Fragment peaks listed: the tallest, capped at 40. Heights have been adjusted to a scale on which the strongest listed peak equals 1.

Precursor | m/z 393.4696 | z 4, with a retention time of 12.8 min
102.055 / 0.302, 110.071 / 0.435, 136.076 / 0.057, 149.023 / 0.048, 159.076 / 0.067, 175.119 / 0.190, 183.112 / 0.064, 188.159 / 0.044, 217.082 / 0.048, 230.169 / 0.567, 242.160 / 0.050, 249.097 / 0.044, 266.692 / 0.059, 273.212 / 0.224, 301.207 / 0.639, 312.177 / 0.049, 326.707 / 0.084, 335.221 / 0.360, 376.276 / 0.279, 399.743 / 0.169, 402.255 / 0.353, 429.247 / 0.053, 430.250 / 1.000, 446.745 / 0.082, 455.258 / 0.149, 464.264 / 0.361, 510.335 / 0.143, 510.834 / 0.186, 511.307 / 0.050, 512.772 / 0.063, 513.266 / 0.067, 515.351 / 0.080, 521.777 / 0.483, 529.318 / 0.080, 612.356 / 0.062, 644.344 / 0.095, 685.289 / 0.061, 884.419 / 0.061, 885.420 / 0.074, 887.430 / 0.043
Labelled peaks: {"376.276": "y1 +K[+229.1629]", "266.692": "y2++ +R", "335.221": "y3++ +H", "399.743": "y4++ +E", "464.264": "y5++ +E", "521.777": "y6++ +D", "301.207": "b1 +[+229.1629]-A", "430.250": "b2 +E", "529.318": "b3 +V", "644.344": "b4 +D", "515.351": "y2-NH3", "326.707": "y3-NH3++", "455.258": "y5-H2O++", "512.772": "y6-H2O++", "513.266": "y6-NH3++", "511.307": "b3-H2O", "884.419": "b6-H2O", "273.212": "a1", "402.255": "a2", "102.055": "E immonium", "110.071": "H immonium", "230.169": "intact tag"}
Peptide: [+229.1629]-AEVDEEHRK[+229.1629] [99%]
Modifications: a TMT 6/10/11-plex tag on the N-terminus and a TMT 6/10/11-plex tag on K9; Chemical formula: C61[13C]8H113N17[15N]2O22; Bond coverage: 8 of 8; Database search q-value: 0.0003; Protein match: Biogenesis of lysosome-related organelles complex 1 subunit 5 (BLOC1S5, Q8TDH9); Precursor neutral mass: 1569.849 Da; Residues the ladder does not order: none

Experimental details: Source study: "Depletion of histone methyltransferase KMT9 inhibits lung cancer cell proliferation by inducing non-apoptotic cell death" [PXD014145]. Organism: Homo sapiens. Recorded for this sample: strain: A549; material: cells; time: 3 days after transfection; medium: DMEM with 10% fetal calf serum; mixed conditions: siControl and siKMT9alpha knock-down, 4 replicates each. The protease here was trypsin. Tandem mass spectra were obtained on Q Exactive by means of HCD fragmentation.